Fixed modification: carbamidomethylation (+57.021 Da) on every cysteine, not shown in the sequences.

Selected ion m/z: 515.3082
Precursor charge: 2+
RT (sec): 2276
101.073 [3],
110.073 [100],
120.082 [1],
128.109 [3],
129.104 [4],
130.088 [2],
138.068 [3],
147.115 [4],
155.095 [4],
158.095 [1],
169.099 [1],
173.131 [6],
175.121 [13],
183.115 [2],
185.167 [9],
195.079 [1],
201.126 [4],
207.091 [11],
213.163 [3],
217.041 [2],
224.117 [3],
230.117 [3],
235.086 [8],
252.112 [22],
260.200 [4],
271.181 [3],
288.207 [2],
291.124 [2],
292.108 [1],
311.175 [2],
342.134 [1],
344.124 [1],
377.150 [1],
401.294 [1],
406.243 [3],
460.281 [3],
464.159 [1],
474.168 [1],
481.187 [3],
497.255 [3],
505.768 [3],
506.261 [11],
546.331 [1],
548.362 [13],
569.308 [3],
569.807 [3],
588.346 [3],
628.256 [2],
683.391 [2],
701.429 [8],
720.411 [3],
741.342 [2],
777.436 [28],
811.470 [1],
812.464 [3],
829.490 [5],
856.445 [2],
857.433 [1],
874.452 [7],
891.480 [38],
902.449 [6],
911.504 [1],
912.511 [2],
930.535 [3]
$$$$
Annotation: {"101.073": "Imm-Q", "129.104": "y1-H2O", "130.088": "y1-NH3", "147.115": "y1", "173.131": "a2", "183.115": "b2-H2O", "201.126": "b2", "260.200": "y2", "311.175": "b3-H2O", "406.243": "y7-H2O²⁺", "460.281": "y4", "588.346": "y5", "701.429": "y6", "812.464": "y7-NH3", "829.490": "y7", "930.535": "y8"}
Ranking:
- VTQLQAELK, probability 90%
Modified residues: none
Backbone bonds with an ion: 7 of 8
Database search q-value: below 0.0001
Organism: Carnobacterium divergens
Observed mass: 1028.602 Da
Stretches of unproven order: A6-E7
Likely interfering peptide: HNGGDFILR, charge 2, m/z 514.78; its peaks: y1 175.121, b2 252.112, y2 288.207, y3 401.294, b5 481.187, y4 548.362, b6 628.256, y6 720.411, b7 741.342, y7 777.436, y8 891.480

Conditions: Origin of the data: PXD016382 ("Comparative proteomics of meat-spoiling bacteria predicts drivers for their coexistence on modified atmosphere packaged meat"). Experimental condition: material: bacterial cells; medium: meat simulation medium; time: exponential growth phase. The protease used was trypsin. Acquisition details: instrument Q Exactive HF-X, fragmentation HCD.